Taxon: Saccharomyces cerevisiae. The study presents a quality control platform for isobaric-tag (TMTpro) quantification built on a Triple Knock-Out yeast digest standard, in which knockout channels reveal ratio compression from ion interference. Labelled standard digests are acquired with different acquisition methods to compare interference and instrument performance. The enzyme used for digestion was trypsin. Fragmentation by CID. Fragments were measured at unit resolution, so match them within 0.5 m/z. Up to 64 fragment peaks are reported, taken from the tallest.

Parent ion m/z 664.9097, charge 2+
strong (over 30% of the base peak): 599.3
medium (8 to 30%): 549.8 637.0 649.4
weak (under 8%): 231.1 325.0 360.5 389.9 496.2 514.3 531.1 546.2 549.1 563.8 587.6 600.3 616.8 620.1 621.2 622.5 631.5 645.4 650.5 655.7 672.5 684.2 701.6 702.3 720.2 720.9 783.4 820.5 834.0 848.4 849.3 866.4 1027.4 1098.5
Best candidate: (+304.21)-GAIVGPDLAVL
Confidence: probable, 90%
Modifications: an iTRAQ 8-plex tag on the N-terminus
Elemental formula: C54[13C]7H105N14[15N]O17
Precursor error: +2.3 ppm
Backbone bonds with an ion: 4 of 10
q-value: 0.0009
From protein: Small ribosomal subunit protein eS6A (RPS6A, P0CX37)
Location: 99-109
Observed mass: 1327.805 Da
Termini: one end was not made by the enzyme
Labelled peaks:
* 1098.5 = b9
* 645.4 = b4
* 783.4 = y8
* 546.2 = b3
* 702.3 = b5
* 231.1 = y2